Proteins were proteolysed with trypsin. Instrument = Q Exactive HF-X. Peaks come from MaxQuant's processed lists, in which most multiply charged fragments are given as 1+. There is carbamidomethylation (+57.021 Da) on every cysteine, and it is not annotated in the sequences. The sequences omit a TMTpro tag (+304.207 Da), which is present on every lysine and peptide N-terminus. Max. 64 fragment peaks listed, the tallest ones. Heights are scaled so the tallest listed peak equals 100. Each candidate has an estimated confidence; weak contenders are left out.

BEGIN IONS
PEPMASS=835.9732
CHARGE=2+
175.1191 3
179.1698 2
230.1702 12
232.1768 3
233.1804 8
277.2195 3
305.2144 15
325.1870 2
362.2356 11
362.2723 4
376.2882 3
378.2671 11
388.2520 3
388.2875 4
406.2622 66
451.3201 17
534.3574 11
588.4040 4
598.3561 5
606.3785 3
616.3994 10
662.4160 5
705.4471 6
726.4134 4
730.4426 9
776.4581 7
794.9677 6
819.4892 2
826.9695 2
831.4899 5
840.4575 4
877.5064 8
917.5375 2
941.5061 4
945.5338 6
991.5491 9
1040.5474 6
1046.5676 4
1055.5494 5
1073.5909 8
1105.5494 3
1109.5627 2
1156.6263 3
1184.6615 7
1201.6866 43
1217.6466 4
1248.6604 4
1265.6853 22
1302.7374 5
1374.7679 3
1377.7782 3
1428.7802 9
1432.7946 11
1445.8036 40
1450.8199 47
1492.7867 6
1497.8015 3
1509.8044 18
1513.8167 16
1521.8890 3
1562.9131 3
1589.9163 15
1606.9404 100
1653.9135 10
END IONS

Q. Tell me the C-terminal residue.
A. The residue is lysine (K).

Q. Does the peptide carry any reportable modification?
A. Yes. Present: oxidation on M8.

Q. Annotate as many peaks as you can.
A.
305.2144 tag ion
325.1870 int(PLN)
378.2671 a1
406.2622 b1
451.3201 y1
534.3574 y2-CH4SO
588.4040 a3
598.3561 y2
616.3994 b3
662.4160 y3-CH4SO
726.4134 y3
730.4426 b4
776.4581 y4-CH4SO
826.9695 prec-H2O²⁺
831.4899 b5
840.4575 y4
877.5064 y5-CH4SO
917.5375 a6
941.5061 y5
945.5338 b6
991.5491 y6-CH4SO
1055.5494 y6
1073.5909 b7
1156.6263 b8-CH4SO
1201.6866 y8-CH4SO
1248.6604 y8-NH3
1265.6853 y8

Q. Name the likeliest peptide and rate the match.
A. TPLNTNQM[Oxidation]K
Reliability: 99%

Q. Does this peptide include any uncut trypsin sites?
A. No missed sites.

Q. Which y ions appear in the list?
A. y1, y2, y3, y4, y5, y6 and y8.

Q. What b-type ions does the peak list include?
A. b1, b3, b4, b5, b6 and b7.